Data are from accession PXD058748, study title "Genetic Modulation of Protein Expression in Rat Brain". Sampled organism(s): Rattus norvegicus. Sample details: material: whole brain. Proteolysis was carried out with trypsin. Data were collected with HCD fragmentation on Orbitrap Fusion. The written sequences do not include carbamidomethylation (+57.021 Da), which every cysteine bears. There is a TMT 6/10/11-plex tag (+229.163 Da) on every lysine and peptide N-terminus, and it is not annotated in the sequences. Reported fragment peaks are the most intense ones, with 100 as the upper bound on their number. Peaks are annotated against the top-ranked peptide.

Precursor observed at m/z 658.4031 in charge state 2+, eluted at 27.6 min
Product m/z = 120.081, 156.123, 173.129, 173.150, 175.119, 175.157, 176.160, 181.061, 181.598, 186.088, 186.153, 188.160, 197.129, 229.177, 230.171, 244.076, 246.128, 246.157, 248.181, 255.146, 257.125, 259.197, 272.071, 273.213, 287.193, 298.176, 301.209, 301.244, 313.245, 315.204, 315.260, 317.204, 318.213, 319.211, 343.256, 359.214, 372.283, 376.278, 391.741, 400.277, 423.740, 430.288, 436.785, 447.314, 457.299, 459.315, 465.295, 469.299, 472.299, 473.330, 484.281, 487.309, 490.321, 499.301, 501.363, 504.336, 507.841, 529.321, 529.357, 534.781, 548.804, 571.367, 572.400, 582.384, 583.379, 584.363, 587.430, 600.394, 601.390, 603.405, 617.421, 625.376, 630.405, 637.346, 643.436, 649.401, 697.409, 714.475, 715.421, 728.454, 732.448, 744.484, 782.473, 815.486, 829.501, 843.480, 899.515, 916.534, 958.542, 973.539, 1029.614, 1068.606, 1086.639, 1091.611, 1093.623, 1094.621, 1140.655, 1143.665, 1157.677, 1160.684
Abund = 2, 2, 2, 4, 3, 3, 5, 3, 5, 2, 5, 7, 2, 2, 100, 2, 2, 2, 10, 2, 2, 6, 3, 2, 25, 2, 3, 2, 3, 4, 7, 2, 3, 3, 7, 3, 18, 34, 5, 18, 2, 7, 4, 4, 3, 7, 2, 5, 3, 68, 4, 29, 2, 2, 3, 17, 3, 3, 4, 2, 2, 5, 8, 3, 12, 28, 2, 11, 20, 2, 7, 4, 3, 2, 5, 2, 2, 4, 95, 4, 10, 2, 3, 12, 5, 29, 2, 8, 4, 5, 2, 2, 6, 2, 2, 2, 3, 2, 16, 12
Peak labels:
y1 +K	376.278
y2 +P	473.330
y3 +Q	601.390
y5 +LD	829.501
y6 +S	916.534
y7 +L	1029.614
b1 +G	287.193
b2 +L	400.277
b3 +S	487.309
b4 +L	600.394
b5 +D	715.421
b6 +Q	843.480
y3-H2O	583.379
y3-NH3	584.363
y6-NH3	899.515
b3-H2O	469.299
b4-H2O	582.384
b5-H2O	697.409
a1	259.197
a2	372.283
a3	459.315
a4	572.400
a6	815.486
p-H2O++	649.401
whole tag	230.171
Interpretation: GLSLDQPK, 0.99
PTMs: only the fixed ones | Formula: C53[13C]8H104N12[15N]2O17 | Monoisotopic mass: 1314.7913 Da | Matched intensity: 66% | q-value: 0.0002 | From protein: Multivesicular body subunit 12A (Mvb12a, Q6P777) | Neutral mass: 1314.792 Da | Residues whose order the peaks leave open: none